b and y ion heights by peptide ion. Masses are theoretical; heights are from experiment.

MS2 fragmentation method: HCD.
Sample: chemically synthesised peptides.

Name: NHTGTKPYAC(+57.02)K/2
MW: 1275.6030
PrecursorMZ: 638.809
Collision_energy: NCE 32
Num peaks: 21
147.113 103 y1
252.109 999 b2
307.143 308 y2
353.157 137 b3
378.181 157 y3
410.178 10 b4
485.741 20 b9²⁺
511.226 39 b5
513.258 39 y9²⁺
541.244 47 y4
565.756 41 b10²⁺
581.787 162 y10²⁺
638.297 623 y5
639.321 327 b6
766.392 74 y6
867.439 49 y7
899.437 31 b8
924.461 387 y8
970.474 57 b9
1025.508 557 y9
1130.505 10 b10

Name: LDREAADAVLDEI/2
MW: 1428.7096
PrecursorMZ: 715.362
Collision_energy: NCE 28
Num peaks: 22
132.102 61 y1
229.118 163 b2
261.145 122 y2
376.171 120 y3
385.219 13 b3
386.185 9 b7²⁺
421.704 192 b8²⁺
471.238 378 b9²⁺
489.255 114 y4
514.262 31 b4
527.780 65 b10²⁺
585.293 266 b11²⁺
585.299 266 b5
588.324 20 y5
649.815 41 b12²⁺
656.336 79 b6
771.363 190 b7
842.400 488 b8
941.469 999 b9
1054.553 549 b10
1169.580 370 b11
1298.622 121 b12

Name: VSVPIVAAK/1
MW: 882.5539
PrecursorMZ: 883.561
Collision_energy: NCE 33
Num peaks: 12
147.113 137 y1
187.108 71 b2
218.150 112 y2
286.176 39 b3
289.187 385 y3
383.229 142 b4
388.255 478 y4
496.313 164 b5
595.381 61 b6
598.392 999 y6
697.461 75 y7
784.493 38 y8

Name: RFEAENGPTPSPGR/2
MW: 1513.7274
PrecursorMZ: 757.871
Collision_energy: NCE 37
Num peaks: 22
175.119 999 y1
232.140 46 y2
304.177 93 b2
329.193 729 y3
356.193 85 y7²⁺
402.685 100 b7²⁺
433.219 609 b3
504.257 179 b4
513.278 867 y5
633.299 640 b5
711.378 368 y7
747.342 381 b6
768.400 667 y8
804.363 585 b7
882.443 815 y9
1002.464 908 b9
1011.485 240 y10
1082.522 813 y11
1186.549 593 b11
1211.565 412 y12
1340.623 249 b13
1358.634 834 y13

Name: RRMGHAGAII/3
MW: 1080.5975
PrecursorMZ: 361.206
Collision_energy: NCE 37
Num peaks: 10
132.102 392 y1
245.186 27 y2
251.139 38 b4²⁺
319.669 421 b5²⁺
355.187 226 b6²⁺
383.698 999 b7²⁺
419.217 219 b8²⁺
501.271 81 b4
638.330 31 b5
766.389 74 b7

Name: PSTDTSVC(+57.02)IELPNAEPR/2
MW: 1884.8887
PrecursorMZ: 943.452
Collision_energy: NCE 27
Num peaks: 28
175.119 16 y1
185.092 77 b2
272.172 320 y2
286.140 54 b3
401.167 290 b4
401.214 50 y3
472.251 39 y4
502.214 139 b5
586.294 39 y5
589.246 103 b6
683.347 949 y6
688.315 124 b7
796.431 332 y7
848.345 67 b8
851.409 14 y15²⁺
925.474 557 y8
961.430 78 b9
1038.558 298 y9
1090.472 151 b10
1198.589 999 y10
1203.556 158 b11
1297.657 281 y11
1384.689 317 y12
1485.737 179 y13
1600.764 82 y14
1614.732 41 b15
1701.811 58 y15
1788.843 17 y16

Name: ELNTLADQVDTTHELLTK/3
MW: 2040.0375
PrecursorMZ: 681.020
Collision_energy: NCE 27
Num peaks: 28
147.113 38 y1
243.134 74 b2
248.160 65 y2
357.177 36 b3
361.245 33 y3
370.719 7 y6²⁺
458.225 35 b4
471.766 21 y8²⁺
474.329 22 y4
529.280 38 y9²⁺
571.309 6 b5
578.814 55 y10²⁺
603.371 25 y5
642.843 83 y11²⁺
700.357 301 y12²⁺
735.875 999 y13²⁺
740.430 45 y6
792.417 415 y14²⁺
841.478 40 y7
842.941 235 y15²⁺
899.963 327 y16²⁺
942.525 69 y8
956.505 9 y17²⁺
1057.552 172 y9
1156.621 79 y10
1284.679 27 y11
1399.706 38 y12
1470.743 33 y13

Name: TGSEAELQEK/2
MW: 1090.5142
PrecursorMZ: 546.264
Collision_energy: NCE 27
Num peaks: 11
147.113 853 y1
159.076 999 b2
246.108 210 b3
276.155 205 y2
375.151 259 b4
404.214 234 y3
517.298 354 y4
646.341 436 y5
717.378 884 y6
846.420 417 y7
933.452 734 y8

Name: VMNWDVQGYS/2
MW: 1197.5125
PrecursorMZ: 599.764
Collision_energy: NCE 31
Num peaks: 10
106.050 727 y1
231.116 674 b2
269.113 603 y2
345.159 774 b3
454.193 269 y4
531.238 202 b4
646.265 999 b5
745.334 391 b6
873.392 143 b7
930.414 798 b8

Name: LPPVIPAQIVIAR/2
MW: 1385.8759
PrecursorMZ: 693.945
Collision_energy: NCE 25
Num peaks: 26
175.119 6 y1
211.144 243 b2
246.156 4 y2
308.197 28 b3
359.240 6 y3
407.265 144 b4
434.274 11 y8²⁺
458.309 7 y4
490.816 18 y9²⁺
520.349 302 b5
571.393 4 y5
588.877 160 y11²⁺
617.402 4 b6
637.403 999 y12²⁺
688.439 3 b7
699.451 6 y6
770.488 8 y7
816.498 4 b8
867.541 637 y8
929.582 2 b9
980.625 97 y9
1028.650 4 b10
1079.693 30 y10
1141.734 2 b11
1176.746 642 y11
1273.799 6 y12

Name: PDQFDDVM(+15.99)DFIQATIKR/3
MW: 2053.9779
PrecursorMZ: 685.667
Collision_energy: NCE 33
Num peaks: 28
175.119 264 y1
213.087 221 b2
294.695 33 y5²⁺
303.214 112 y2
341.146 295 b3
358.724 64 y6²⁺
415.266 65 y7²⁺
416.298 65 y3
488.214 76 b4
488.801 41 y8²⁺
517.346 248 y4
588.383 496 y5
603.241 184 b5
619.832 88 y10²⁺
669.366 55 y11²⁺
716.441 999 y6
718.268 206 b6
726.879 74 y12²⁺
784.393 107 y13²⁺
817.336 192 b7
829.525 352 y7
857.927 108 y14²⁺
976.594 142 y8
979.470 71 y16²⁺
1079.399 194 b9
1091.621 156 y9
1226.467 54 b10
1238.656 43 y10

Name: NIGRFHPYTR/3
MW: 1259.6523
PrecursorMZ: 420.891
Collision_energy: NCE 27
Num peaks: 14
175.119 68 y1
220.119 12 y3²⁺
228.134 49 b2
268.645 814 y4²⁺
276.167 72 y2
363.196 111 b6²⁺
411.722 39 b7²⁺
439.230 179 y3
441.257 14 b4
517.270 999 y8²⁺
536.283 495 y4
573.812 197 y9²⁺
588.325 58 b5
725.384 303 b6

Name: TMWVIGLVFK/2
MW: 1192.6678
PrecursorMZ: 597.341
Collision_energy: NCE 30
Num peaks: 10
147.113 77 y1
233.095 304 b2
294.181 180 y2
393.250 78 y3
419.175 223 b3
518.243 65 b4
563.355 274 y5
676.439 725 y6
775.508 525 y7
961.587 999 y8